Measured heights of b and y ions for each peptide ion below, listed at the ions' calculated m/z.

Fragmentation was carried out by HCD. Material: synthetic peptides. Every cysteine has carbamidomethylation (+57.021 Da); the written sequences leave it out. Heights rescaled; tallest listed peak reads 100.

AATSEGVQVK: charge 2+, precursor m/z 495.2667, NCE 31
picco 143.081: 60 "b2"
picco 147.113: 19 "y1"
picco 244.129: 20 "b3"
picco 246.181: 21 "y2"
picco 331.161: 1 "b4"
picco 373.706: 6 "y7²⁺"
picco 374.240: 22 "y3"
picco 459.748: 1 "y9²⁺"
picco 460.204: 1 "b5"
picco 473.308: 10 "y4"
picco 517.225: 1 "b6"
picco 530.330: 91 "y5"
picco 616.294: 1 "b7"
picco 659.372: 77 "y6"
picco 744.352: 1 "b8"
picco 746.404: 100 "y7"
picco 847.452: 74 "y8"
picco 918.489: 5 "y9"

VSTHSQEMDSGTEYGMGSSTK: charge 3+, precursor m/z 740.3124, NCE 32
picco 147.113: 16 "y1"
picco 187.108: 7 "b2"
picco 248.160: 12 "y2"
picco 335.193: 12 "y3"
picco 385.177: 3 "b7²⁺"
picco 415.689: 4 "y8²⁺"
picco 422.225: 12 "y4"
picco 425.214: 12 "b4"
picco 479.246: 48 "y5"
picco 508.211: 9 "b9²⁺"
picco 512.246: 8 "b5"
picco 551.727: 5 "b10²⁺"
picco 610.286: 23 "y6"
picco 630.762: 5 "b12²⁺"
picco 640.305: 16 "b6"
picco 667.308: 100 "y7"
picco 695.283: 5 "b13²⁺"
picco 769.348: 36 "b7"
picco 830.371: 97 "y8"
picco 900.388: 17 "b8"
picco 959.414: 40 "y9"
picco 1015.415: 26 "b9"
picco 1060.462: 13 "y10"
picco 1102.447: 6 "b10"
picco 1117.483: 9 "y11"
picco 1159.468: 9 "b11"
picco 1204.515: 6 "y12"
picco 1319.542: 8 "y13"
picco 1389.559: 8 "b13"

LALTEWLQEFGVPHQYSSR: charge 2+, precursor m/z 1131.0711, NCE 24
picco 175.119: 2 "y1"
picco 185.128: 1 "b2"
picco 262.151: 2 "y2"
picco 298.213: 1 "b3"
picco 349.183: 7 "y3"
picco 399.260: 2 "b4"
picco 512.246: 9 "y4"
picco 528.303: 3 "b5"
picco 640.305: 6 "y5"
picco 714.382: 9 "b6"
picco 774.384: 1 "y13²⁺"
picco 777.364: 3 "y6"
picco 827.466: 8 "b7"
picco 867.423: 5 "y14²⁺"
picco 874.417: 100 "y7"
picco 931.945: 3 "y15²⁺"
picco 955.525: 5 "b8"
picco 973.485: 6 "y8"
picco 982.469: 6 "y16²⁺"
picco 1030.506: 18 "y9"
picco 1039.010: 4 "y17²⁺"
picco 1074.529: 2 "y18²⁺"
picco 1084.567: 10 "b9"
picco 1177.575: 13 "y10"
picco 1231.636: 4 "b10"
picco 1288.657: 8 "b11"
picco 1306.617: 10 "y11"
picco 1387.726: 13 "b12"
picco 1434.676: 12 "y12"
picco 1547.760: 8 "y13"
picco 1621.837: 2 "b14"
picco 1733.839: 4 "y14"
picco 1749.896: 2 "b15"
picco 1862.882: 1 "y15"
picco 1912.959: 2 "b16"

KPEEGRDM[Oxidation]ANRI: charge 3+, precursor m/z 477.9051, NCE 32
picco 132.102: 1 "y1"
picco 226.155: 2 "b2"
picco 288.203: 1 "y2"
picco 349.185: 1 "b6²⁺"
picco 355.198: 1 "b3"
picco 402.246: 1 "y3"
picco 406.698: 1 "b7²⁺"
picco 473.283: 3 "y4"
picco 474.738: 5 "y8²⁺"
picco 515.735: 2 "b9²⁺"
picco 539.259: 8 "y9²⁺"
picco 541.262: 1 "b5"
picco 603.780: 18 "y10²⁺"
picco 620.318: 100 "y5"
picco 652.307: 74 "y11²⁺"
picco 735.345: 1 "y6"

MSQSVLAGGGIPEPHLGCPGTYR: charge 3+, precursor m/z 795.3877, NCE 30
picco 175.119: 6 "y1"
picco 219.080: 3 "b2"
picco 297.156: 5 "y5²⁺"
picco 338.182: 3 "y2"
picco 347.138: 9 "b3"
picco 434.170: 12 "b4"
picco 530.753: 9 "y9²⁺"
picco 533.239: 6 "b5"
picco 579.280: 79 "y10²⁺"
picco 593.304: 17 "y5"
picco 646.323: 2 "b6"
picco 692.327: 100 "y12²⁺"
picco 717.360: 3 "b7"
picco 748.869: 6 "y13²⁺"
picco 753.335: 6 "y6"
picco 777.380: 7 "y14²⁺"
picco 805.891: 15 "y15²⁺"
picco 810.356: 33 "y7"
picco 834.402: 50 "y16²⁺"
picco 869.920: 41 "y17²⁺"
picco 923.440: 23 "y8"
picco 926.462: 48 "y18²⁺"
picco 975.996: 3 "y19²⁺"
picco 1019.512: 11 "y20²⁺"
picco 1060.499: 7 "y9"
picco 1157.552: 47 "y10"
picco 1286.595: 6 "y11"
picco 1383.647: 63 "y12"

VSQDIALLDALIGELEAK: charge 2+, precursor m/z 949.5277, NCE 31
picco 147.113: 33 "y1"
picco 187.108: 11 "b2"
picco 218.150: 44 "y2"
picco 315.166: 11 "b3"
picco 347.193: 21 "y3"
picco 430.193: 76 "b4"
picco 460.277: 41 "y4"
picco 543.277: 21 "b5"
picco 589.319: 33 "y5"
picco 614.314: 29 "b6"
picco 646.341: 100 "y6"
picco 727.398: 19 "b7"
picco 759.425: 51 "y7"
picco 872.509: 28 "y8"
picco 943.546: 48 "y9"
picco 955.509: 13 "b9"
picco 1026.547: 11 "b10"
picco 1058.573: 85 "y10"
picco 1139.631: 12 "b11"
picco 1171.657: 73 "y11"
picco 1284.741: 49 "y12"
picco 1355.778: 83 "y13"
picco 1468.862: 14 "y14"
picco 1583.889: 15 "y15"

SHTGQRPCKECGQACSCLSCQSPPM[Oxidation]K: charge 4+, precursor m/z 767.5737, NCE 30
picco 147.113: 6 "y1"
picco 225.098: 45 "b2"
picco 294.148: 4 "y2"
picco 326.146: 5 "b3"
picco 334.167: 3 "b6²⁺"
picco 391.201: 23 "y3"
picco 432.191: 6 "y7²⁺"
picco 475.707: 6 "y8²⁺"
picco 488.254: 100 "y4"
picco 533.237: 5 "b14³⁺"
picco 575.286: 42 "y5"
picco 612.265: 6 "y10²⁺"
picco 615.591: 5 "b16³⁺"
picco 668.935: 13 "b17³⁺"
picco 703.344: 18 "y6"
picco 735.640: 13 "b19³⁺"
picco 763.833: 17 "b13²⁺"
picco 799.352: 25 "b14²⁺"
picco 860.680: 12 "b22³⁺"
picco 863.375: 26 "y7"
picco 879.367: 15 "b15²⁺"
picco 948.399: 13 "y24³⁺"
picco 950.407: 71 "y8"
picco 1002.898: 34 "b17²⁺"
picco 1059.440: 19 "b18²⁺"
picco 1063.491: 23 "y9"
picco 1102.956: 6 "b19²⁺"
picco 1223.522: 5 "y10"
picco 1290.517: 5 "b22²⁺"

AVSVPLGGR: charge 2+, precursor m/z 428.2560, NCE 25
picco 171.113: 27 "b2"
picco 175.119: 1 "y1"
picco 232.140: 1 "y2"
picco 250.153: 20 "y5²⁺"
picco 258.145: 13 "b3"
picco 289.162: 2 "y3"
picco 299.687: 1 "y6²⁺"
picco 343.203: 1 "y7²⁺"
picco 357.213: 2 "b4"
picco 392.737: 1 "y8²⁺"
picco 402.246: 2 "y4"
picco 454.266: 1 "b5"
picco 499.299: 100 "y5"
picco 598.367: 6 "y6"
picco 685.399: 72 "y7"
picco 784.468: 1 "y8"

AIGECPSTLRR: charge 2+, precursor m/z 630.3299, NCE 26
picco 175.119: 52 "y1"
picco 185.128: 14 "b2"
picco 365.222: 15 "y6²⁺"
picco 445.237: 100 "y7²⁺"
picco 538.269: 49 "y9²⁺"
picco 729.437: 21 "y6"
picco 1085.541: 55 "b10"

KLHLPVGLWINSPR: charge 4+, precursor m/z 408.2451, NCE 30
picco 136.589: 1 "y2²⁺"
picco 175.119: 7 "y1"
picco 180.106: 1 "y3²⁺"
picco 190.126: 1 "b3²⁺"
picco 197.132: 3 "b5³⁺"
picco 237.127: 1 "y4²⁺"
picco 242.186: 1 "b2"
picco 246.668: 1 "b4²⁺"
picco 272.172: 16 "y2"
picco 293.669: 1 "y5²⁺"
picco 295.195: 1 "b5²⁺"
picco 344.729: 1 "b6²⁺"
picco 348.883: 2 "b9³⁺"
picco 359.204: 26 "y3"
picco 373.240: 10 "b7²⁺"
picco 379.245: 7 "b3"
picco 386.709: 1 "y6²⁺"
picco 429.782: 37 "b8²⁺"
picco 473.247: 100 "y4"
picco 492.329: 10 "b4"
picco 522.821: 22 "b9²⁺"
picco 579.363: 1 "b10²⁺"
picco 586.331: 12 "y5"
picco 636.385: 1 "b11²⁺"
picco 688.450: 2 "b6"
picco 745.472: 10 "b7"
picco 772.410: 1 "y6"
picco 858.556: 29 "b8"
picco 1044.635: 3 "b9"

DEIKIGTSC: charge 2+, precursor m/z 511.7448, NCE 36
picco 179.048: 100 "y1"
picco 245.077: 61 "b2"
picco 266.081: 50 "y2"
picco 358.161: 8 "b3"
picco 486.256: 25 "b4"
picco 537.234: 14 "y5"
picco 599.340: 13 "b5"
picco 665.329: 51 "y6"
picco 778.413: 24 "y7"

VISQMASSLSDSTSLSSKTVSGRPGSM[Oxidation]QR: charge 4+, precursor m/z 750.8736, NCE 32
picco 175.119: 61 "y1"
picco 213.160: 88 "b2"
picco 269.126: 7 "y4²⁺"
picco 283.145: 9 "y7³⁺"
picco 300.192: 9 "b3"
picco 303.178: 55 "y2"
picco 496.241: 5 "y9²⁺"
picco 559.291: 12 "b5"
picco 565.293: 8 "y16³⁺"
picco 596.299: 14 "y11²⁺"
picco 598.976: 10 "y17³⁺"
picco 627.986: 16 "y18³⁺"
picco 630.328: 6 "b6"
picco 666.329: 15 "y19³⁺"
picco 691.319: 13 "y6"
picco 695.339: 59 "y20³⁺"
picco 703.862: 16 "y13²⁺"
picco 733.034: 21 "y21³⁺"
picco 747.378: 45 "y14²⁺"
picco 762.045: 34 "y22³⁺"
picco 791.055: 49 "y23³⁺"
picco 803.920: 23 "y15²⁺"
picco 814.734: 34 "y24³⁺"
picco 847.436: 40 "y16²⁺"
picco 897.960: 31 "y17²⁺"
picco 930.112: 8 "y27³⁺"
picco 941.476: 40 "y18²⁺"
picco 998.989: 35 "y19²⁺"
picco 1042.505: 100 "y20²⁺"
picco 1099.047: 19 "y21²⁺"
picco 1142.563: 25 "y22²⁺"
picco 1186.080: 30 "y23²⁺"
picco 1221.598: 26 "y24²⁺"
picco 1287.118: 9 "y25²⁺"
picco 1413.684: 9 "b28²⁺"

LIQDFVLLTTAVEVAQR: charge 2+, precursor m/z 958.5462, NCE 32
picco 175.119: 9 "y1"
picco 227.175: 14 "b2"
picco 303.178: 4 "y2"
picco 355.234: 9 "b3"
picco 374.215: 13 "y3"
picco 470.261: 13 "b4"
picco 473.283: 14 "y4"
picco 602.326: 15 "y5"
picco 617.329: 12 "b5"
picco 701.394: 24 "y6"
picco 716.398: 21 "b6"
picco 772.431: 22 "y7"
picco 781.433: 2 "y14²⁺"
picco 829.482: 11 "b7"
picco 873.479: 44 "y8"
picco 974.527: 100 "y9"
picco 1043.614: 2 "b9"
picco 1087.611: 74 "y10"
picco 1200.695: 99 "y11"
picco 1299.763: 42 "y12"
picco 1446.832: 13 "y13"
picco 1561.858: 16 "y14"
picco 1689.917: 5 "y15"

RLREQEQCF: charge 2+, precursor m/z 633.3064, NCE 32
picco 166.086: 35 "y1"
picco 326.117: 100 "y2"
picco 342.201: 17 "b5²⁺"
picco 406.722: 91 "b6²⁺"
picco 426.294: 34 "b3"
picco 454.175: 12 "y3"
picco 470.752: 56 "b7²⁺"
picco 550.767: 48 "b8²⁺"
picco 555.336: 17 "b4"
picco 711.277: 12 "y5"
picco 812.437: 15 "b6"
picco 996.420: 10 "y7"
picco 1109.504: 16 "y8"